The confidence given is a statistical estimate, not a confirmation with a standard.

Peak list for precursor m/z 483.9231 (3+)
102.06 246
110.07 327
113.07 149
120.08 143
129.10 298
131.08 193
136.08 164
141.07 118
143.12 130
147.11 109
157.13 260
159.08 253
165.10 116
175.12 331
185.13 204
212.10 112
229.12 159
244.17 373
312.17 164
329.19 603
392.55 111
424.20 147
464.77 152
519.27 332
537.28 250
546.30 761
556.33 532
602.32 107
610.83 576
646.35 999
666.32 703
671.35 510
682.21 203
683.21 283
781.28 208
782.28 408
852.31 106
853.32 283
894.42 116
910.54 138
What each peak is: y1 (175.12) | y3 (329.19) | y3^2 (165.10) | y6 (556.33) | y7 (671.35) | b5 (424.20) | b6 (537.28) | b7 (666.32) | y3-17 (312.17) | b6-18 (519.27) | imm. E (102.06) | imm. H (110.07)
ID: AHGGTIELDAGVPGR - 0.99
Modifications: none
Elemental formula: C61H100N20O21
Mass error: +7.1 ppm
Explained intensity: 37%
Residues the ladder does not order: A1-T5, A10-V12, P13-G14

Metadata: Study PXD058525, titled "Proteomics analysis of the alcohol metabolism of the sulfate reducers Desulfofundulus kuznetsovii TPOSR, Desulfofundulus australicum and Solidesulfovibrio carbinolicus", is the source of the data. Sample details: material: cells; genotype: wild type; treatment: electron donor: ethanol; dose: 20 mM; medium: sulfate basal medium with cobalt and vitamin B12; time: mid-exponential phase. Digested with trypsin. Fragmentation: HCD; instrument: Orbitrap Exploris 480.